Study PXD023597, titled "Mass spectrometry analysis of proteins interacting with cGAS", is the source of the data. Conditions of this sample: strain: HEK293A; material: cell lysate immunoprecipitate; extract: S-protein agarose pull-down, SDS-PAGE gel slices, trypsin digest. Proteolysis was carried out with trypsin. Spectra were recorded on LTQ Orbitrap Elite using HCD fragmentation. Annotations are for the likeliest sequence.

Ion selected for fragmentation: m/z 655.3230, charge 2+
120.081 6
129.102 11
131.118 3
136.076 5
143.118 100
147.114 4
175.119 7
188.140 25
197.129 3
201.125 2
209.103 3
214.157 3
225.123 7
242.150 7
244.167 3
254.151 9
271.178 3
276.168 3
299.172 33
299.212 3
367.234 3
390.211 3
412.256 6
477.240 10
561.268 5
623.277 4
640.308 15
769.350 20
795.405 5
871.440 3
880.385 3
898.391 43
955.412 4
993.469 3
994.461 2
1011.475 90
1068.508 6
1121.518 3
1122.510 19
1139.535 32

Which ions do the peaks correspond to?
175.12  y1
276.17  y2
390.21  y3
477.24  y4
640.31  y5
769.35  y6
898.39  y7
1011.48  y8
1139.54  y9
299.17  b2
412.26  b3
623.28  y5-NH3
880.39  y7-H2O
993.47  y8-H2O
1121.52  y9-H2O
1122.51  y9-NH3
561.27  y9-H2O²⁺
143.12  a1
271.18  a2
214.16  internal QL-CO
242.15  internal QL
136.08  imm(Y)

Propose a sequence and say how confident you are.
(cam)-IQLEEYSNTR
Estimated probability: 85%

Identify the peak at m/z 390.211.
For m/z 390.211, the assignment is y3: the last 3 residues (NTR), charge 1+.

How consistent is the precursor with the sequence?
The computed m/z is 655.3228; the error is therefore +0.3 ppm.

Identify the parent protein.
Cyclic GMP-AMP synthase (CGAS, Q8N884), residues 237 to 246.